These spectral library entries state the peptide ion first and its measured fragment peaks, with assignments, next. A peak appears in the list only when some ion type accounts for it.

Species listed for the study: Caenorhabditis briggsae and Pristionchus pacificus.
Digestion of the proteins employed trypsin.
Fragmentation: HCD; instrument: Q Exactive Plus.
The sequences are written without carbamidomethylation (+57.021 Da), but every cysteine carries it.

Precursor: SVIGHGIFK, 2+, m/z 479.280
```text
72.082 <51> <Imm-V>
84.082 <15> <Imm-K-17>
86.097 <61> <Imm-L/I>
110.072 <23> <Imm-H>
120.081 <26> <Imm-F>
129.102 <18> <y1-18>
130.087 <8> <y1-17>
143.118 <18> <int(IG-28)>
147.113 <18> <y1>
159.113 <100> <a2>
171.113 <8> <int(IG)>
187.108 <43> <b2>
294.182 <5> <y2>
301.177 <6> <y5^2>
365.192 <6> <int(IGHG)>
386.229 <29> <y7^2>
464.285 <7> <y4>
658.368 <28> <y6>
771.456 <32> <y7>
```
Estimated probability: 0.99

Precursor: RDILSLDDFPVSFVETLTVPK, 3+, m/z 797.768
```text
169.134 <21> <int(PV-28)>
197.129 <17> <int(PV)>
207.113 <5> <int(SF-28)>
226.155 <6> <y2-18>
235.108 <7> <int(SF)>
244.166 <56> <y2>
266.150 <16> <int(PVS-18)>
284.161 <12> <int(PVS)>
343.234 <10> <y3>
444.283 <9> <y4>
464.742 <5> <b8^2>
498.304 <14> <b4>
538.276 <7> <b9^2>
557.367 <4> <y5>
585.336 <8> <b5>
586.802 <12> <b10^2>
658.417 <11> <y6>
658.878 <24> <y12^2>
670.848 <6> <b12-18^2>
679.852 <5> <b12^2>
698.421 <7> <b6>
744.382 <5> <b13-18^2>
787.457 <26> <y7>
813.446 <8> <b7>
886.526 <23> <y8>
928.475 <81> <b8>
1033.595 <18> <y9>
1075.543 <100> <b9>
1120.627 <43> <y10>
1219.697 <11> <y11>
1271.666 <12> <b11>
1316.749 <22> <y12>
1340.687 <7> <b12-18>
1358.697 <6> <b12>
1505.760 <5> <b13>
```
Estimated probability: 0.99

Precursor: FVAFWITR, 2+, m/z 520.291
```text
72.082 <18> <Imm-V>
86.097 <2> <Imm-L/I>
120.081 <84> <Imm-F>
159.092 <4> <Imm-W>
171.113 <2> <int(VA)>
175.119 <6> <y1>
191.118 <5> <int(AF-28)>
219.114 <3> <int(AF)>
219.149 <100> <a2>
247.144 <42> <b2>
259.140 <2> <y2-17>
276.167 <4> <y2>
318.181 <13> <b3>
334.156 <1> <int(FW)>
361.703 <1> <y5^2>
372.225 <1> <y3-17>
389.251 <7> <y3>
405.192 <3> <int(AFW)>
575.330 <21> <y4>
722.398 <21> <y5>
793.436 <88> <y6>
892.506 <7> <y7>
```
Estimated probability: 0.99

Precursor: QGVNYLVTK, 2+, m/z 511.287
```text
72.082 <45> <Imm-V>
74.061 <5> <Imm-T>
84.045 <12> <Imm-Q-17>
84.081 <9> <Imm-K-17>
86.097 <20> <Imm-L/I>
101.071 <18> <a1>
129.102 <19> <y1-18>
130.086 <10> <y1-17>
147.113 <32> <y1>
168.077 <6> <b2-18>
169.061 <8> <b2-17>
186.087 <8> <b2>
214.118 <5> <int(VN)>
230.150 <8> <y2-18>
248.161 <52> <y2>
268.129 <9> <b3-17>
285.156 <7> <b3>
347.229 <24> <y3>
382.172 <12> <b4-17>
391.199 <5> <int(NYL)>
460.313 <21> <y4>
502.282 <100> <precursor-18^2>
544.251 <6> <b5-18>
545.236 <20> <b5-17>
623.378 <19> <y5>
657.336 <11> <b6-18>
720.394 <7> <y6-17>
737.420 <23> <y6>
756.404 <10> <b7-18>
836.490 <7> <y7>
893.509 <8> <y8>
```
Estimated probability: 0.99

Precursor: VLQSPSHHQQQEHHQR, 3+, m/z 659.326
```text
175.119 <8> <y1>
185.165 <70> <a2>
198.088 <7> <int(QS-18)>
213.160 <38> <b2>
216.099 <6> <int(QS)>
242.150 <11> <int(LQ)>
303.179 <6> <y2>
341.219 <13> <b3>
440.231 <6> <y3>
545.760 <5> <y8^2>
588.609 <12> <y14^3>
614.288 <11> <y9^2>
626.304 <24> <y15^3>
626.636 <41> <y15^3+i>
653.650 <12> <precursor-17^3>
682.819 <9> <y10^2>
726.335 <11> <y11^2>
765.856 <7> <y12-18^2>
774.862 <66> <y12^2>
809.380 <7> <y13-18^2>
809.872 <12> <y13-17^2>
818.379 <94> <y13^2>
873.406 <21> <y14-18^2>
873.897 <100> <y14-17^2>
882.404 <48> <y14^2>
938.958 <9> <y15^2>
939.454 <16> <y15^2+i>
```
Estimated probability: 0.99